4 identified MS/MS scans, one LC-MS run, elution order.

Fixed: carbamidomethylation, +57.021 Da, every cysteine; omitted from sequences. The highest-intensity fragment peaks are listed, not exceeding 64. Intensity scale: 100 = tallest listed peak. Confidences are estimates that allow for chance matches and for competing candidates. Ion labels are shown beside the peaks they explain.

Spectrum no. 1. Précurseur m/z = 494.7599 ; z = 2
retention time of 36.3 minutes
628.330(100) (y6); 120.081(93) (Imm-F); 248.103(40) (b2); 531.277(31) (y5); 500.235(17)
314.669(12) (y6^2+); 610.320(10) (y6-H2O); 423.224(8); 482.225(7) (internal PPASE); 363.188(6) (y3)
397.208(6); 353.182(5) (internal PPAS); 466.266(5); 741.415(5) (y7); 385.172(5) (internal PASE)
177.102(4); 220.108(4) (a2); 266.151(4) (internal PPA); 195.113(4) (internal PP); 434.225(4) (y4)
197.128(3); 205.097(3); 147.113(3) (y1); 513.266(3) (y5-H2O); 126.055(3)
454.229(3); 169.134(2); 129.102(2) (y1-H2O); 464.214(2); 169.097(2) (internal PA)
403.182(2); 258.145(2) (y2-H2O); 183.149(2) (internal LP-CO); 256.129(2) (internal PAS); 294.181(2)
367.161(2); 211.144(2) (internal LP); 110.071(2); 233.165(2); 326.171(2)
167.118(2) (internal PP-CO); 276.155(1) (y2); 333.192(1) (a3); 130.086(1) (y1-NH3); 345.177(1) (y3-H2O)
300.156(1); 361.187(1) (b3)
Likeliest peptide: [Carbamyl]-GFLPPASEK, high, 99%
Mods: carbamylation on the N-terminus
Observed mass: 987.505 Da

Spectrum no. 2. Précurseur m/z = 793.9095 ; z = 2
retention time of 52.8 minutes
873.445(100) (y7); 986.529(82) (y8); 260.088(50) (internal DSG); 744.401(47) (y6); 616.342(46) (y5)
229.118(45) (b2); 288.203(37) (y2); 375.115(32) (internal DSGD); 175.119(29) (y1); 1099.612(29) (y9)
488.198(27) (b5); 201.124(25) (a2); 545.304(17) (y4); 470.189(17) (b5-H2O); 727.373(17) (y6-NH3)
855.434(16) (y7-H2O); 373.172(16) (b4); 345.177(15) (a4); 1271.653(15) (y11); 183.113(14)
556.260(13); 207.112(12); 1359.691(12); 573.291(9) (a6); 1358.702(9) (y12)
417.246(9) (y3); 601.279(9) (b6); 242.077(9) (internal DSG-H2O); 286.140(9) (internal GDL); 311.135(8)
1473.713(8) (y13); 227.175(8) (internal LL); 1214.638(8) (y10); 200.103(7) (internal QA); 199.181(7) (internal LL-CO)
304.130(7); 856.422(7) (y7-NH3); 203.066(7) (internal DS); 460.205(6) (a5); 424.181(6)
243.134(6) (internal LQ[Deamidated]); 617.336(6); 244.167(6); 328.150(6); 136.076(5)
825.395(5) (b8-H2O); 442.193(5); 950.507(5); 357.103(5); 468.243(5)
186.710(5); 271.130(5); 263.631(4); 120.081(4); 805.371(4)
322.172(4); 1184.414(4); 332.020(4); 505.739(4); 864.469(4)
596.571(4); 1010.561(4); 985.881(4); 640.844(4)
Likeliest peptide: LDSGDLLQ[Deamidated]QAQEIR, high, 98%
Mods: deamidation on Q8
Organism: Homo sapiens
Observed mass: 1585.804 Da

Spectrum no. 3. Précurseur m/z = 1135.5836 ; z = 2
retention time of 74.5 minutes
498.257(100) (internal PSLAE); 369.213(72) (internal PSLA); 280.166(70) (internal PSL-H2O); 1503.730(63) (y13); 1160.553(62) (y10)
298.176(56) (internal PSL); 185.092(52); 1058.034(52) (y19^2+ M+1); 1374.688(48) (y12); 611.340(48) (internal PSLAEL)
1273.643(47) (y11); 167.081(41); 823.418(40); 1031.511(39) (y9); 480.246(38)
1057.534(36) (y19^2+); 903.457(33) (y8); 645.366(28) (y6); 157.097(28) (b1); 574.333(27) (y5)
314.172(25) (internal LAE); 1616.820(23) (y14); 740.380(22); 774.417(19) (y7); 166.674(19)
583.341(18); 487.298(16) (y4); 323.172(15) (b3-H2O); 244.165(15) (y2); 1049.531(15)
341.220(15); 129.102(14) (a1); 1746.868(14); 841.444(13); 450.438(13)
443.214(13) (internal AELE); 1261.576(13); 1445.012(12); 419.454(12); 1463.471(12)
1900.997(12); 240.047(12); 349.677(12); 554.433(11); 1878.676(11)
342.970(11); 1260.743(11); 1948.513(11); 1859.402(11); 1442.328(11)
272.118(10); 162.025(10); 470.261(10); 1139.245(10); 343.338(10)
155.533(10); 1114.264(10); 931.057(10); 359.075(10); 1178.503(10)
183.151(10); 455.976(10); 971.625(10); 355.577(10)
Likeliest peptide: [Carbamyl]-IPSLAELETIEQEEASSRPK, high, 99%
Mods: carbamylation on the N-terminus
Organism: Homo sapiens
Observed mass: 2269.153 Da

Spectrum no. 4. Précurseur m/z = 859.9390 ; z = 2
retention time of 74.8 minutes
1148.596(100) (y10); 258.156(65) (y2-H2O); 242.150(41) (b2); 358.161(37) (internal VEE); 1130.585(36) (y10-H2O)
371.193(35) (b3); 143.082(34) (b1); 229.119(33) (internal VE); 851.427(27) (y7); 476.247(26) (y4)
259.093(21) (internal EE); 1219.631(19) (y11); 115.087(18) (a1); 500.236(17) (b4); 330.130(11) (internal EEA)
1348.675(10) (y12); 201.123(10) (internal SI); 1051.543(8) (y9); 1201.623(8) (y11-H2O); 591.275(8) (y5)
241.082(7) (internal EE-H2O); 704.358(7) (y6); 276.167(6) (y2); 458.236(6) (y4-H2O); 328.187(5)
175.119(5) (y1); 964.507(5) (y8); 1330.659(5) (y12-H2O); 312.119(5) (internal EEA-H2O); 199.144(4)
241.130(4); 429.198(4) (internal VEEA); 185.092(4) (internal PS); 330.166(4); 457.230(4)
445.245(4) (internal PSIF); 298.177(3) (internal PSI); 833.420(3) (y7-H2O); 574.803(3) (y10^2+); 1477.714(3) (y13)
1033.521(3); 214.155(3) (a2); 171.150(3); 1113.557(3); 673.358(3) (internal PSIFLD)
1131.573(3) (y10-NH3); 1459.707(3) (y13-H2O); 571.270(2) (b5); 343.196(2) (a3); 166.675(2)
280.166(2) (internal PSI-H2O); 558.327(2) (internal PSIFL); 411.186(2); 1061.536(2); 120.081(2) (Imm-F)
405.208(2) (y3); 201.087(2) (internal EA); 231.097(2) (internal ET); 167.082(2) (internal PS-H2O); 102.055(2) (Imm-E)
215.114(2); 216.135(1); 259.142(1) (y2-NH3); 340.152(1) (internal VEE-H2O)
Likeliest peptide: [Carbamyl]-VVEEAPSIFLDAETR, high, 99%
Mods: carbamylation on the N-terminus
Organism: Homo sapiens
Observed mass: 1717.863 Da

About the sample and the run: The sample was obtained from Homo sapiens. Conditions of this sample: clinical group: histologically normal; time: adult; material: kidney; extract: basic reversed-phase peptide fractionation; method: basic reversed-phase fractionation, LTQ Orbitrap Velos; fraction: 05. The digesting enzyme was trypsin. Fragment ions were generated by HCD.